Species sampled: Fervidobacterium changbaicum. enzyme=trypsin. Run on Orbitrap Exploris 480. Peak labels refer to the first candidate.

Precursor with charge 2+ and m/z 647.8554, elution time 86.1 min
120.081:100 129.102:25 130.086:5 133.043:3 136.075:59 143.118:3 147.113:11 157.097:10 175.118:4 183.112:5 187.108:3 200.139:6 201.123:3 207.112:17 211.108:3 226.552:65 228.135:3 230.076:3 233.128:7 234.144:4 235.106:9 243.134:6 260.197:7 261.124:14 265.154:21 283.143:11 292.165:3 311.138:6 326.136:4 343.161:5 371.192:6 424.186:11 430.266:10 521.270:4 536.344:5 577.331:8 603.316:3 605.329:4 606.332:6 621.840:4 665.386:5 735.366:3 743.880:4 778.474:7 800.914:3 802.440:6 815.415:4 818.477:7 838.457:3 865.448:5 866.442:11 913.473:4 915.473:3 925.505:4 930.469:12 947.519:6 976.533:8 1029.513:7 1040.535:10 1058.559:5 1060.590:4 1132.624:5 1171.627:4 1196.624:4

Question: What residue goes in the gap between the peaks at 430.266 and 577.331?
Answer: The gap equals 147.065 and corresponds to phenylalanine (F), which has a residue mass of 147.068.

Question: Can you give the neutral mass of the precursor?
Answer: It comes to 1293.696 Da, via (m/z − 1.00728) × 2.

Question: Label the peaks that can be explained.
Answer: [(147.113, "y1 +K"), (234.144, "y2 +S"), (430.266, "y4 +PV"), (577.331, "y5 +F"), (818.477, "y7 +LQ"), (947.519, "y8 +E"), (1060.590, "y9 +I"), (235.106, "b2 +SF"), (865.448, "b7"), (129.102, "y1-H2O"), (130.086, "y1-NH3"), (207.112, "a2"), (371.192, "int(ELQ)"), (120.081, "imm(F)")]

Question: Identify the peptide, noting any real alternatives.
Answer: SFIELQFPVSK
Match confidence: 99%

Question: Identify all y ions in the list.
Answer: y1, y2, y4, y5, y7, y8 and y9.

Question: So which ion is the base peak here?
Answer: m/z 120.081 is due to imm(F), that is, the immonium ion of phenylalanine.

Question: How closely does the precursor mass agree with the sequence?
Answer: Referenced to the computed m/z of 647.8557, the error is -0.5 ppm.

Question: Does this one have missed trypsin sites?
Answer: Missed cleavages: none.